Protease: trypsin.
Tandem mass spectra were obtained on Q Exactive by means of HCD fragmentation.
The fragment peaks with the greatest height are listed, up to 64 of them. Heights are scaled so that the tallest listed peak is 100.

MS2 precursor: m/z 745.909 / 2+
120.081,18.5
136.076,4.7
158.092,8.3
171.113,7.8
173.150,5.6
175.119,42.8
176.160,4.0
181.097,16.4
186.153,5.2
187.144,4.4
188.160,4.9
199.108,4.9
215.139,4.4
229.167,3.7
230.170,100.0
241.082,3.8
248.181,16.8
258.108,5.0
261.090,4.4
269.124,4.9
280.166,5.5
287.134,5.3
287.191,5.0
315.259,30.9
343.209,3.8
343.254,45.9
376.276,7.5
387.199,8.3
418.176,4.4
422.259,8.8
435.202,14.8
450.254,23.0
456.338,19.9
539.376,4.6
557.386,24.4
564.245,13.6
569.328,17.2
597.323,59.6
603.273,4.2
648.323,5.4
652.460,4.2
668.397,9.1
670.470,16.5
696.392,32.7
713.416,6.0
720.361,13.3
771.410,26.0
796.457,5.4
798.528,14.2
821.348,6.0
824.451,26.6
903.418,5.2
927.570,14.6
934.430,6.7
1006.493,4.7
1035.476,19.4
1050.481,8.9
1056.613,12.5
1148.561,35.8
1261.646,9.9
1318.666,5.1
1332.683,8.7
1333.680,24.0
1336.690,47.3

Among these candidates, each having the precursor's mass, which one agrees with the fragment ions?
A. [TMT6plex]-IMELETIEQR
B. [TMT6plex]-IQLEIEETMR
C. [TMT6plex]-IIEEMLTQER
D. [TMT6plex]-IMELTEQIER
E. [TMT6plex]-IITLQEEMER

E, peptide [TMT6plex]-IITLQEEMER. Matches among the b and y ions: 3 for A, 3 for B, 5 for C, 3 for D and 14 for E.

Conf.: 0.99
Peak labels: 230.170 = intact tag, 343.254 = b1, 175.119 = y1, 1148.561 = y9, 315.259 = a1, 557.386 = b3, 456.338 = b2, 1035.476 = y8, 670.470 = b4, 435.202 = y3, 927.570 = b6, 798.528 = b5, 564.245 = y4, 1056.613 = b7, 158.092 = y1-NH3, 934.430 = y7, 821.348 = y6, 287.134 = y2-NH3, 539.376 = b3-H2O, 418.176 = y3-NH3, 652.460 = b4-H2O